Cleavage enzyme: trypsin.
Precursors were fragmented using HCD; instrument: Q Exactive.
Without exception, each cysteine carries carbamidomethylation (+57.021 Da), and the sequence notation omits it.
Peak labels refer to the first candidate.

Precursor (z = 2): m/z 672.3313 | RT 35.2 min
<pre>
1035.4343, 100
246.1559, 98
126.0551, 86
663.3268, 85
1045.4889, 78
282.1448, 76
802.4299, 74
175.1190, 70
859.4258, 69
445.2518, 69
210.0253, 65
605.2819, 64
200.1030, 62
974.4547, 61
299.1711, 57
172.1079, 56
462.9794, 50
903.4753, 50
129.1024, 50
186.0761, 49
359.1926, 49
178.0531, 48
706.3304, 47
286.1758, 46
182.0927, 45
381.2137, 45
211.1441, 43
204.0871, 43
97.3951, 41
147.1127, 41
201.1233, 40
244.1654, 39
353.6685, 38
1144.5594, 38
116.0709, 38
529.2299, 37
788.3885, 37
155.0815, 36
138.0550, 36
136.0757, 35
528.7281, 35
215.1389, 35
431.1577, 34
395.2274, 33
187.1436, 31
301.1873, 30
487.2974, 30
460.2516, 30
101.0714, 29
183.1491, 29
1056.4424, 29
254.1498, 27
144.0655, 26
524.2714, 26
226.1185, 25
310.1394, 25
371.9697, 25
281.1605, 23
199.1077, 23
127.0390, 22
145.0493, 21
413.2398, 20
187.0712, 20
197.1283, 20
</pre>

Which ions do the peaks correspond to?
175.1190: y1 +R
246.1559: y2 +A
487.2974: y4 +LQ
788.3885: y7 +DAD
859.4258: y8 +A
974.4547: y9 +D
1045.4889: y10 +A
1144.5594: y11 +V
200.1030: b2 +QA
299.1711: b3 +V
182.0927: b2-H2O
281.1605: b3-H2O
282.1448: b3-NH3
101.0714: a1
172.1079: a2
663.3268: prec-H2O^2

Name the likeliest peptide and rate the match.
  QAVADADADLQAR | firm

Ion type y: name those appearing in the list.
y1, y2, y4, y7, y8, y9, y10 and y11.

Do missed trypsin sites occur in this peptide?
Zero.

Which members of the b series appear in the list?
b2 and b3.